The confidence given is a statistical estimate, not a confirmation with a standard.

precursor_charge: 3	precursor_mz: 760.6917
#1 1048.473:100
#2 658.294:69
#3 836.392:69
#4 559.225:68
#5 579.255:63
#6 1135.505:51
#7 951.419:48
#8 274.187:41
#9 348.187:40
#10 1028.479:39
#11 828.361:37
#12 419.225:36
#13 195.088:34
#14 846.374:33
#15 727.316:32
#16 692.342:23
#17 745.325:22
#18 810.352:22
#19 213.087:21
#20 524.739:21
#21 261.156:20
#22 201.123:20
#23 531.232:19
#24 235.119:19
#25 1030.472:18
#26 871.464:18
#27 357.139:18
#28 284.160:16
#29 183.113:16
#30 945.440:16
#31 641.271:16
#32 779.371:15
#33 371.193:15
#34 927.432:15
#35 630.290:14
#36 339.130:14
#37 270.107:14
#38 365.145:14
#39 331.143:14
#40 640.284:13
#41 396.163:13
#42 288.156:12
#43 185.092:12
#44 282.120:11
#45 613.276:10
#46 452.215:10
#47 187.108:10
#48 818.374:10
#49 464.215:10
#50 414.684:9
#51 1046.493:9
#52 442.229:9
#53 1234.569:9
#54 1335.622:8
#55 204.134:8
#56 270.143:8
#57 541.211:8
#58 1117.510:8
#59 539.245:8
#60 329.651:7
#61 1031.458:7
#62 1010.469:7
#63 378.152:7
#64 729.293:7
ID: GHSNYVSTVTVSPDGSLC[+57.0215]ASGGK
Posterior probability: 0.99
Monoisotopic mass: 2279.0488 Da | Protein's organism: Leishmania mexicana | Residues whose order the peaks leave open: G1-H2, G22-K23
Matched peaks: 204.13 y2 | 261.16 y3 | 348.19 y4 | 419.23 y5 | 579.26 y6 | 692.34 y7 | 779.37 y8 | 836.39 y9 | 951.42 y10 | 1048.47 y11 | 524.74 y11++ | 1135.51 y12 | 1234.57 y13 | 1335.62 y14 | 195.09 b2 | 282.12 b3 | 396.16 b4 | 559.23 b5 | 658.29 b6 | 329.65 b6++ | 745.33 b7 | 846.37 b8 | 945.44 b9 | 1046.49 b10 | 187.11 y2-NH3 | 1030.47 y11-H2O | 378.15 b4-H2O | 541.21 b5-H2O | 640.28 b6-H2O | 641.27 b6-NH3 | 727.32 b7-H2O | 828.36 b8-H2O | 414.68 b8-H2O++ | 927.43 b9-H2O | 464.22 b9-H2O++ | 1028.48 b10-H2O | 531.23 a5 | 818.37 a8 | 183.11 internal TV-H2O | 185.09 internal SP | 201.12 internal TV | 213.09 internal PD | 270.11 internal PDG | 270.14 internal VST-H2O | 284.16 internal VSP | 288.16 internal VST | 357.14 internal SPDG | 365.15 internal SNY

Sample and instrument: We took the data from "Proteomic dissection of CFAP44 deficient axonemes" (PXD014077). Species: Leishmania mexicana MHOM/GT/2001/U1103. The sample: strain: MHOM/GT/2001/U1103 Cas9 T7; material: flagellar skeletons (axonemes) of promastigotes; genotype: parental (Cas9 T7); extract: detergent- and salt-insoluble flagellar skeleton fraction. Proteins were cut into peptides with trypsin. Setup: Q Exactive, HCD.